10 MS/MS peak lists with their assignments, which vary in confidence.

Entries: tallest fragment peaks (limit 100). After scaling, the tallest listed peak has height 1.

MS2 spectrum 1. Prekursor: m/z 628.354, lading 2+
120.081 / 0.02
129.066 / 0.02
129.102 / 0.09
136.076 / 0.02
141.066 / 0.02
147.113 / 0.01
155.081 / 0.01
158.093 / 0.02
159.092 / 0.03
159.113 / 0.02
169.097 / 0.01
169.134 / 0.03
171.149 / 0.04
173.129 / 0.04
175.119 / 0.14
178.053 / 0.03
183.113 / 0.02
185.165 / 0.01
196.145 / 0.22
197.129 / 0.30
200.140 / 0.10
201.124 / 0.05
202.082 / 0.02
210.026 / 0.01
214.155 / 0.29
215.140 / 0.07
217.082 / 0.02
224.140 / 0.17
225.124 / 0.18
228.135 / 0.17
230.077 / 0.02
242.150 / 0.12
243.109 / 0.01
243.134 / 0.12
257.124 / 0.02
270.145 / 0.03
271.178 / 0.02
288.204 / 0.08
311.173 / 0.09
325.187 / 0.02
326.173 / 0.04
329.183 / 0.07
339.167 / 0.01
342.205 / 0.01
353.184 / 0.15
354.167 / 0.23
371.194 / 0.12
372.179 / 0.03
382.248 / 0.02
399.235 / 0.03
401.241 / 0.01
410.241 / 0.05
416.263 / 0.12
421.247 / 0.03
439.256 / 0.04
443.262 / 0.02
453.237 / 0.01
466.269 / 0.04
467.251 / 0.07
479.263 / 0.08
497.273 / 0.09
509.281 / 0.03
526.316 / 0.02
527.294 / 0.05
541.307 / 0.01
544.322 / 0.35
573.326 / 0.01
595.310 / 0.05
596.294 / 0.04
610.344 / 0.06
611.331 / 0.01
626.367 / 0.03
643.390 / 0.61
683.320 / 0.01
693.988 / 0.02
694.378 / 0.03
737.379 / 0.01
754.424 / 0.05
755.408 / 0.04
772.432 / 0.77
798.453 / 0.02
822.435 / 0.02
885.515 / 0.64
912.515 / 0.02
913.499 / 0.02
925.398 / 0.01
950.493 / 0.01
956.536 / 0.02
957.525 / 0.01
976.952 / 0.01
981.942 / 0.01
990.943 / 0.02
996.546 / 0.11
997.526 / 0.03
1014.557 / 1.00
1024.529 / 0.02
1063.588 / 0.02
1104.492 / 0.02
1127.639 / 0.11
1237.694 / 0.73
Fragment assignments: y4 = 416.263 | y5 +Q = 544.322 | y6 +V = 643.390 | y7 +E = 772.432 | y8 +L = 885.515 | y8++ = 443.262 | y9 +E = 1014.557 | y10 +L = 1127.639 | b2 +QL = 242.150 | b3 +E = 371.194 | b8 = 996.546 | y2-H2O = 129.066 | y4-NH3 = 399.235 | y5-NH3 = 527.294 | y6-NH3 = 626.367 | y7-H2O = 754.424 | y7-NH3 = 755.408 | y9-NH3 = 997.526 | b2-H2O = 224.140 | b2-NH3 = 225.124 | b3-H2O = 353.184 | b3-NH3 = 354.167 | b4-H2O = 466.269 | b4-NH3 = 467.251 | b5-H2O = 595.310 | b5-NH3 = 596.294 | b6-H2O = 694.378 | b7-H2O = 822.435 | a2 = 214.155 | internal VQ-CO = 200.140 | internal LE-CO = 215.140 | internal VQ = 228.135 | internal LE = 243.134 | internal LEV = 342.205 | internal ELE = 372.179
First choice: QLELEVQRLGA
Confidence: tentative
Could also be: QLELEVRQLGA [speculative]
Two adjacent residues could be the other way round.

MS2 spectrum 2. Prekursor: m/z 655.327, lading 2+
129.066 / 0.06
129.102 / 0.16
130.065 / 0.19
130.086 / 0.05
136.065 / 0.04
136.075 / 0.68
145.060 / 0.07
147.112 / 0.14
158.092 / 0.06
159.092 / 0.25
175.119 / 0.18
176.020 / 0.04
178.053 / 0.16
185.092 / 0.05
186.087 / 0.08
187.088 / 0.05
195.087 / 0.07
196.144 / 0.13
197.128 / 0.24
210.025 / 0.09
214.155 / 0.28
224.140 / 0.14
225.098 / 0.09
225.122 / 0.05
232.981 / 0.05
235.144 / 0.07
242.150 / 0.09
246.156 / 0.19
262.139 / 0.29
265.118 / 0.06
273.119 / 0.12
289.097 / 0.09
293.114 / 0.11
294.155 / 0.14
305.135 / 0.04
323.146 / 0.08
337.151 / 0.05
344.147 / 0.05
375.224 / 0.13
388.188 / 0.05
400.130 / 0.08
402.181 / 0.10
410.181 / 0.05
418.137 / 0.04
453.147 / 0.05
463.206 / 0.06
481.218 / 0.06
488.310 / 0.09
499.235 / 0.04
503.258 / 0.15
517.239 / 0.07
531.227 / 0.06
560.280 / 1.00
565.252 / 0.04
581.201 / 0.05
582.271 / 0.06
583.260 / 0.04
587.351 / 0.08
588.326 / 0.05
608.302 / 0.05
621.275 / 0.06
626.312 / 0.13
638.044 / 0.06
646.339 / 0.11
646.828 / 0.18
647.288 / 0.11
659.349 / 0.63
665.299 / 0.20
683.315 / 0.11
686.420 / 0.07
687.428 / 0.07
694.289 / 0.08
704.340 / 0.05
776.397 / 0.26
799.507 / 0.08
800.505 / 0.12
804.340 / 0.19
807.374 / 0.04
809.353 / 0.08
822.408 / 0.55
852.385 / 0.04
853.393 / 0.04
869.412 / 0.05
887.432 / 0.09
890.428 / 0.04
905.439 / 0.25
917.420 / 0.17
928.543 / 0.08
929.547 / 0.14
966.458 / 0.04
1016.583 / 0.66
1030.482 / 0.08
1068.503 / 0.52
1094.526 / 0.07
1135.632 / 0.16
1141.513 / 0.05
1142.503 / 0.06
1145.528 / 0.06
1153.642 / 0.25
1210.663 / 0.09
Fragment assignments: y1 +K = 147.112 | y2 +D = 262.139 | y3 +I = 375.224 | y4 +L = 488.310 | y6 +C[Carbamidomethyl]Q = 776.397 | y7 +E = 905.439 | y8 +Y = 1068.503 | b2 +QL = 242.150 | b5 +YEC[Carbamidomethyl] = 694.289 | y1-H2O = 129.102 | y1-NH3 = 130.086 | y7-H2O = 887.432 | b2-H2O = 224.140 | b2-NH3 = 225.122 | b3-NH3 = 388.188 | b6-H2O = 804.340 | b7-H2O = 917.420 | b9-H2O = 1145.528 | a2 = 214.155 | internal EC[Carbamidomethyl]Q-H2O = 400.130 | internal C[Carbamidomethyl]QL = 402.181 | internal EC[Carbamidomethyl]Q = 418.137 | internal YEC[Carbamidomethyl] = 453.147 | internal YEC[Carbamidomethyl]Q = 581.201 | Y immonium = 136.075
First choice: QLYEC[Carbamidomethyl]QLIDK
Confidence: firm
Explained intensity: 31%

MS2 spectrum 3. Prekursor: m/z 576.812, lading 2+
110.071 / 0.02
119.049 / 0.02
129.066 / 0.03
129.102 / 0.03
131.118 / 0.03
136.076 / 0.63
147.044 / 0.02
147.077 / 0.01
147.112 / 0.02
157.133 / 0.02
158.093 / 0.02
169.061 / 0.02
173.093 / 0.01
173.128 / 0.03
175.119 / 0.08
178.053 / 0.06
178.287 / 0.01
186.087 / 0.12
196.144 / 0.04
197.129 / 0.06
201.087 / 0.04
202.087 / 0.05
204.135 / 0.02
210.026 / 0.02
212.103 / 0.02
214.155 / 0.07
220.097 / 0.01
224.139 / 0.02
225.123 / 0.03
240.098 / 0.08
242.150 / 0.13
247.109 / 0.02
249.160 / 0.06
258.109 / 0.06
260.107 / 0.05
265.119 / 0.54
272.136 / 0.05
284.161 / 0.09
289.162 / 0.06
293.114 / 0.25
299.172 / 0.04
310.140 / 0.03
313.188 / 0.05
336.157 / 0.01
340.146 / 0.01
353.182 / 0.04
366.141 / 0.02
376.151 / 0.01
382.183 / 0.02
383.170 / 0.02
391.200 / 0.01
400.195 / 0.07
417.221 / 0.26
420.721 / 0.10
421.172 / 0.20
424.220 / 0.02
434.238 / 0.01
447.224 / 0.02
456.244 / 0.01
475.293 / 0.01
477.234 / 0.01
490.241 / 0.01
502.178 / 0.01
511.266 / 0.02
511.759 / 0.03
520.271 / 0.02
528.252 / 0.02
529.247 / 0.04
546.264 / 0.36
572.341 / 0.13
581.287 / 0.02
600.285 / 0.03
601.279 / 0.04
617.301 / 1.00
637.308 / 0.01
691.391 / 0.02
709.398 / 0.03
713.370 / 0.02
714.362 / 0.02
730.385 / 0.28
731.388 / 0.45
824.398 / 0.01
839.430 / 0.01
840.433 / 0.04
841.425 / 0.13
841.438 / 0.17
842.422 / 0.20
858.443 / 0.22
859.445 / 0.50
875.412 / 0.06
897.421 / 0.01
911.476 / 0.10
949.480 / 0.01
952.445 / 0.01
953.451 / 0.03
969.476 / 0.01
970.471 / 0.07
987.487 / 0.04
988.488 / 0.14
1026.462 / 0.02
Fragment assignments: y1 +K = 147.112 | y2 +G = 204.135 | y5 +SLA = 475.293 | y6 +P = 572.341 | y7 +H = 709.398 | y8 +M = 840.433 | y8++ = 420.721 | y9 +A = 911.476 | y9++ = 456.244 | y10++ +Q = 520.271 | b2 +IQ = 242.150 | b3 +A = 313.188 | b5 +MH = 581.287 | b9 = 949.480 | y1-H2O = 129.102 | y7-H2O = 691.391 | y10-H2O++ = 511.266 | y10-NH3++ = 511.759 | b2-H2O = 224.139 | b2-NH3 = 225.123 | a2 = 214.155 | H immonium = 110.071
First choice: IQAMHPSLAGK
Confidence: good
Explained intensity: 12%

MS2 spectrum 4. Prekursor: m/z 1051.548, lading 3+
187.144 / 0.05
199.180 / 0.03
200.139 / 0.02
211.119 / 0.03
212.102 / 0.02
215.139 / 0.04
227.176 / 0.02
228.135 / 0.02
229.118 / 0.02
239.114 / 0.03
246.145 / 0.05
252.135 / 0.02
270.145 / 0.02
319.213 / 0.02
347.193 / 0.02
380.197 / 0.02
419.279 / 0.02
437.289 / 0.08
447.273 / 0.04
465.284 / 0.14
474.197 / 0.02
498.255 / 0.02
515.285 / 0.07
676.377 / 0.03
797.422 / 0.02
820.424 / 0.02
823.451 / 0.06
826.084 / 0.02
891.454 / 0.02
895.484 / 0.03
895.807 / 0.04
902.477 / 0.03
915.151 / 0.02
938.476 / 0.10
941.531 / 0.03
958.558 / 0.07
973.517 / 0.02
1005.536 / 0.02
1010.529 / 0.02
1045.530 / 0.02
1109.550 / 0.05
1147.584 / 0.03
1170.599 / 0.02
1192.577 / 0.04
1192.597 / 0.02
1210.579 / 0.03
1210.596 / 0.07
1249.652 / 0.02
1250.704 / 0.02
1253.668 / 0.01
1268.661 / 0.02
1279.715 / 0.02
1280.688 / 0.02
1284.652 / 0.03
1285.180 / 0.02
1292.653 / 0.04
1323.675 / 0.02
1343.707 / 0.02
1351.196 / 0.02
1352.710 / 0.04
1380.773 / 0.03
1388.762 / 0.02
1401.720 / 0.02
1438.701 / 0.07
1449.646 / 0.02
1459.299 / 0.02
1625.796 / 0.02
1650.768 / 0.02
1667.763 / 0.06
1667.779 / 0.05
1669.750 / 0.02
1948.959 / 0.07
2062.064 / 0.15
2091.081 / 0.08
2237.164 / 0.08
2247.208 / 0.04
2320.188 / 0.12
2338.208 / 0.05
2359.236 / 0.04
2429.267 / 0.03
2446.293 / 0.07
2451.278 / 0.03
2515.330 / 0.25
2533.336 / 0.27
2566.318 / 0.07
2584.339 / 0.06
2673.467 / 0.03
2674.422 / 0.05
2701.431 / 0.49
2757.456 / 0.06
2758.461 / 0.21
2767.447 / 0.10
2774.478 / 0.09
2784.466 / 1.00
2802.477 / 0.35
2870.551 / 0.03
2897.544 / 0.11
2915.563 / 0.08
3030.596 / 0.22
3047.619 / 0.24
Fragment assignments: y21 = 2446.293 | b22++ = 1268.661 | y21-NH3 = 2429.267 | y23-H2O++ = 1352.710 | y24-NH3 = 2802.477 | y24-NH3++ = 1401.720 | b10-H2O = 1147.584 | p-H2O+++ = 1045.530
First choice: YLGPYLEDTLQLSLKLC[Carbamidomethyl]GDSRLSNLQR
Confidence: speculative

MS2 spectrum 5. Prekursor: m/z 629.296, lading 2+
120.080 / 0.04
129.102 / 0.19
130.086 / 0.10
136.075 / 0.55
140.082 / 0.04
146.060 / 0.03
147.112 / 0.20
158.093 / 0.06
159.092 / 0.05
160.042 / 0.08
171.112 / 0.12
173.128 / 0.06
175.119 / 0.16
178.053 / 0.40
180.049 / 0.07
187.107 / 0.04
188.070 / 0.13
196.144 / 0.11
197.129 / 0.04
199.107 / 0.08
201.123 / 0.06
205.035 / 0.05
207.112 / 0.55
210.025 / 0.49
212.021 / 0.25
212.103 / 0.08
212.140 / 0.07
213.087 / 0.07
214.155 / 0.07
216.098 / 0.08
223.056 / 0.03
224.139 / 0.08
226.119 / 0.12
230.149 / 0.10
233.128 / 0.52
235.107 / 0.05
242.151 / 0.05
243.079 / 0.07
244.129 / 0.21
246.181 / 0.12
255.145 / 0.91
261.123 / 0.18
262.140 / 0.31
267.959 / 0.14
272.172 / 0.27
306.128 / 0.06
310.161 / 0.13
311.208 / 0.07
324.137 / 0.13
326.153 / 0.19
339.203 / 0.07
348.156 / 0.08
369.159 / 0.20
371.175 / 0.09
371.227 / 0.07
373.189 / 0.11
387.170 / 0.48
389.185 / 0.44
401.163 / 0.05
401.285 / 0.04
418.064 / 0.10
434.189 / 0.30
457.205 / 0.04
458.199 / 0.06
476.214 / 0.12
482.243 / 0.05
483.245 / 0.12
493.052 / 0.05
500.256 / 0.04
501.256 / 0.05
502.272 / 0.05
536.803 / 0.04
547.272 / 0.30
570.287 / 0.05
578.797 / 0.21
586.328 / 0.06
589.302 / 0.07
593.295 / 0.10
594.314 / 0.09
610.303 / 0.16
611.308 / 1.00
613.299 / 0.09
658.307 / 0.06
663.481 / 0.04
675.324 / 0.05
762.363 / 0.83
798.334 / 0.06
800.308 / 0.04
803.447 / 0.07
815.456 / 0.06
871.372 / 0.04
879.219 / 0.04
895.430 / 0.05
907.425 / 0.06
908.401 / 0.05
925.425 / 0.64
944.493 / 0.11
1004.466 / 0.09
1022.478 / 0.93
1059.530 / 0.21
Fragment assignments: y1 +K = 147.112 | y2 +D = 262.140 | y4 +GD = 434.189 | y5 +I = 547.272 | y6 +Q = 675.324 | y7 +S = 762.363 | y8 +Y = 925.425 | y9 +P = 1022.478 | b2 +AY = 235.107 | y1-H2O = 129.102 | y1-NH3 = 130.086 | y2-H2O = 244.129 | y6-NH3 = 658.307 | y8-NH3 = 908.401 | y9-H2O = 1004.466 | a2 = 207.112 | internal PYS = 348.156 | internal IGDD = 401.163 | internal PYSQ = 476.214 | internal PYSQI = 589.302 | Y immonium = 136.075
First choice: AYPYSQIGDDK isolated at M+1
Confidence: firm
Explained intensity: 35%

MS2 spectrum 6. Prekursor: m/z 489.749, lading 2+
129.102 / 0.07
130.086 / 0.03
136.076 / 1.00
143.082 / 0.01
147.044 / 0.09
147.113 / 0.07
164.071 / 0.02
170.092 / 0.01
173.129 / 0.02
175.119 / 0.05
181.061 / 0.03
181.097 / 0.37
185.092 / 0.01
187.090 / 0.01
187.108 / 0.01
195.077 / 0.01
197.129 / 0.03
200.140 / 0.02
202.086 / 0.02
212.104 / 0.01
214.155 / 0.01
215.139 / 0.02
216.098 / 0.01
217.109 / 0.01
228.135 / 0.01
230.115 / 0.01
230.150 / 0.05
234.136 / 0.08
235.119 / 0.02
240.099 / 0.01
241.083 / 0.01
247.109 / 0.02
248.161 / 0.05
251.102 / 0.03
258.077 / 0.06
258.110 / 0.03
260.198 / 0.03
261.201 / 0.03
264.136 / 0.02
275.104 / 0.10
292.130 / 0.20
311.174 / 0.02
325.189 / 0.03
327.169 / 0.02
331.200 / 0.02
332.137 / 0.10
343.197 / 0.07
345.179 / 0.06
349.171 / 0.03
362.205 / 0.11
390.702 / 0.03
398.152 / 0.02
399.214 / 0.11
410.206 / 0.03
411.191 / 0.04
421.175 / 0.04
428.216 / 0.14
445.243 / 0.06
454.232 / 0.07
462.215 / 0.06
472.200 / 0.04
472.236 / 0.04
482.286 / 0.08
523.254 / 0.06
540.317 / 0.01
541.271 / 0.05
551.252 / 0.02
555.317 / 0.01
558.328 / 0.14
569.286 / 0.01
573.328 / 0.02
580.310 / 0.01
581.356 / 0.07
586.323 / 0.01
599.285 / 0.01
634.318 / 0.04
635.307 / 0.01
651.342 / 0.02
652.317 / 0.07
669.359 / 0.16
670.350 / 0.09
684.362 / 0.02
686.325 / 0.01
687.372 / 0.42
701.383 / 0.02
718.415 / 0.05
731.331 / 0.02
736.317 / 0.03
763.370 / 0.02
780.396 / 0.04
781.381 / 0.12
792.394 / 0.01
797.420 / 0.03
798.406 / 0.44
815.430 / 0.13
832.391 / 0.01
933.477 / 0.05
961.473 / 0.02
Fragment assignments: y1 +K = 147.113 | y2 +T = 248.161 | y3 +N = 362.205 | y5 +VP = 558.328 | y6 +E = 687.372 | y7 +Q = 815.430 | b2 +YQ = 292.130 | b3 +E = 421.175 | b6 +VPN = 731.331 | b7 +T = 832.391 | y1-H2O = 129.102 | y1-NH3 = 130.086 | y2-H2O = 230.150 | y3-NH3 = 345.179 | y5-H2O = 540.317 | y6-H2O = 669.359 | y6-NH3 = 670.350 | y7-H2O = 797.420 | y7-NH3 = 798.406 | y7-H2O++ = 399.214 | b2-NH3 = 275.104 | b5-H2O = 599.285 | a2 = 264.136 | internal VP = 197.129 | internal PN = 212.104 | internal NT = 216.098 | internal QE-CO = 230.115 | internal QE-H2O = 240.099 | internal QE = 258.110 | internal VPN = 311.174 | internal QEVP = 454.232 | Y immonium = 136.076
First choice: YQEVPNTK
Confidence: fair

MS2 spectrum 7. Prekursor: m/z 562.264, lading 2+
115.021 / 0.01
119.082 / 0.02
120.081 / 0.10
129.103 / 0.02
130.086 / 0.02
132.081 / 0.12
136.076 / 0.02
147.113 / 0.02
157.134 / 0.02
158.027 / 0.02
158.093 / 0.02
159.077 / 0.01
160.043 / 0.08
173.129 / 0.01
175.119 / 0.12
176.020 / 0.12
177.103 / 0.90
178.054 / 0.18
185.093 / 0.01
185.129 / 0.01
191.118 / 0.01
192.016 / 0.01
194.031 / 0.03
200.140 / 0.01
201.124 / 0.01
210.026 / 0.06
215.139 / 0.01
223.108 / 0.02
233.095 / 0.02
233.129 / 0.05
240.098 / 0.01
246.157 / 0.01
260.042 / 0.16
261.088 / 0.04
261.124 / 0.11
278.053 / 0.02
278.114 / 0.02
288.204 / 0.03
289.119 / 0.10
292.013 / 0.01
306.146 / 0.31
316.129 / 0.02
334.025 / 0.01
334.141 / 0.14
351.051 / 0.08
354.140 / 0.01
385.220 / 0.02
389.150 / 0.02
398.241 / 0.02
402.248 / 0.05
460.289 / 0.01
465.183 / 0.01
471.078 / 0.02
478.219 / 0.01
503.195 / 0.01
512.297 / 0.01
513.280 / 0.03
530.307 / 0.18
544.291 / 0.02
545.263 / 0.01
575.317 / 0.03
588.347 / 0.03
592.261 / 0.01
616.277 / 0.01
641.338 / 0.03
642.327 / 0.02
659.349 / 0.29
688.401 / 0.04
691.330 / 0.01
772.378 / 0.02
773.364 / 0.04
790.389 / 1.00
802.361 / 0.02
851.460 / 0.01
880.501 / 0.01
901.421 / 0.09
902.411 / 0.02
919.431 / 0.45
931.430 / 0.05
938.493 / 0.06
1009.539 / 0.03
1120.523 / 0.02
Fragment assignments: y1 +R = 175.119 | y2 +L = 288.204 | y3 +N = 402.248 | y4 +Q = 530.307 | y5 +E = 659.349 | y6 +M = 790.389 | y7 +E = 919.431 | b2 +[Carbamidomethyl]-FE = 334.141 | b3 +M = 465.183 | y1-NH3 = 158.093 | y3-NH3 = 385.220 | y4-H2O = 512.297 | y4-NH3 = 513.280 | y5-H2O = 641.338 | y5-NH3 = 642.327 | y6-H2O = 772.378 | y6-NH3 = 773.364 | y7-H2O = 901.421 | y7-NH3 = 902.411 | b2-H2O = 316.129 | a1 = 177.103 | a2 = 306.146 | internal MEQ = 389.150 | internal MEQN = 503.195 | F immonium = 120.081
First choice: [Carbamidomethyl]-FEMEQNLR
Confidence: good
Explained intensity: 67%

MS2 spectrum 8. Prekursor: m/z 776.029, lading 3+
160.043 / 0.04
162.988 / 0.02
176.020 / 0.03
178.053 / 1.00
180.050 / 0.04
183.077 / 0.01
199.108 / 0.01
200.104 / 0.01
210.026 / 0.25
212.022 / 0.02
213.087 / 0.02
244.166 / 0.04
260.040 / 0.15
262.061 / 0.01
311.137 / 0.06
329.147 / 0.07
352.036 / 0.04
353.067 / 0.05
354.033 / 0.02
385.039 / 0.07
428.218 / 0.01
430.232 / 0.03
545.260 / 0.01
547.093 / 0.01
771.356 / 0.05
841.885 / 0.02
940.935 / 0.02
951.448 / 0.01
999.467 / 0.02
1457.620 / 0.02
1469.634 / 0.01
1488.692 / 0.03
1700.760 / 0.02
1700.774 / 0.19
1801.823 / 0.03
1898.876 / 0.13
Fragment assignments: y2 +PK = 244.166 | y4 +GE = 430.232 | y5 +N[Deamidated] = 545.260 | y7 +PE = 771.356 | y14 = 1488.692 | y16 +PD = 1700.760 | y17 +T = 1801.823 | y18 +P = 1898.876 | y19++ +V = 999.467 | b3 +EAQ = 329.147 | b4 +V = 428.218 | y16-H2O++ = 841.885 | y18-H2O++ = 940.935 | b2-H2O = 183.077 | b3-H2O = 311.137
First choice: EAQVPTPDTGTDQSKPEN[Deamidated]GEPK
Confidence: good
Explained intensity: 22%

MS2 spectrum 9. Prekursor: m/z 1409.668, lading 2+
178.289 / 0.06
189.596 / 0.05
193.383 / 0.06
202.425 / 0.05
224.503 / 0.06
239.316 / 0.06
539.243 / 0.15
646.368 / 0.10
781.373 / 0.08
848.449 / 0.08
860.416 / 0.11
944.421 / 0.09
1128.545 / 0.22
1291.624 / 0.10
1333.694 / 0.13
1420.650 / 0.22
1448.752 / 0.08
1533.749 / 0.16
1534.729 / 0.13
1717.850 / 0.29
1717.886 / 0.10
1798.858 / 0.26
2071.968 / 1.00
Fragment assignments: y5 = 646.368 | y9 = 1128.545 | y10 +Y = 1291.624 | y11 +E = 1420.650 | y12 +I = 1533.749 | y14 +HQ = 1798.858 | y16 +IC[Carbamidomethyl] = 2071.968 | internal IC[Carbamidomethyl]HQ = 539.243
First choice: MTALEAKIC[Carbamidomethyl]HQIEYYFGDFNLPR isolated at M+2
Confidence: good
Explained intensity: 61%

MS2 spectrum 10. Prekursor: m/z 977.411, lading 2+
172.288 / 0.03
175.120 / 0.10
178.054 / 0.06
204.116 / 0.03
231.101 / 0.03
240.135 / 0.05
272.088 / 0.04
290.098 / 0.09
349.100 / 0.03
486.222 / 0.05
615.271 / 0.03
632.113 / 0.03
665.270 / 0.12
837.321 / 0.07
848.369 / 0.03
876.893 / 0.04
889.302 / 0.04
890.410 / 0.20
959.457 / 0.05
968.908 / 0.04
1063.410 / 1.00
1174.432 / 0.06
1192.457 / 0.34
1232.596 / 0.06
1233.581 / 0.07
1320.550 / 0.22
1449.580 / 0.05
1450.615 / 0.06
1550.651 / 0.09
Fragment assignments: y1 +R = 175.120 | y5 = 665.270 | y7 +GD = 837.321 | y9 +PE = 1063.410 | y10 +E = 1192.457 | y11 +K = 1320.550 | y12 +E = 1449.580 | y13 +T = 1550.651 | b3 +SDS = 290.098 | b8 = 890.410 | y10-H2O = 1174.432 | b3-H2O = 272.088 | b5-H2O = 486.222 | b6-H2O = 615.271
First choice: SDSITEKEPEGDC[Carbamidomethyl]SQDR isolated at M+1
Confidence: firm
Explained intensity: 79%

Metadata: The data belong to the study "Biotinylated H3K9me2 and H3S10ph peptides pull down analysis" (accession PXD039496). In terms of species, the sample is from Mus musculus. Cleaved with trypsin. MS/MS acquired on Orbitrap Fusion Lumos. The software merged each recognised isotope cluster into one peak at charge 1.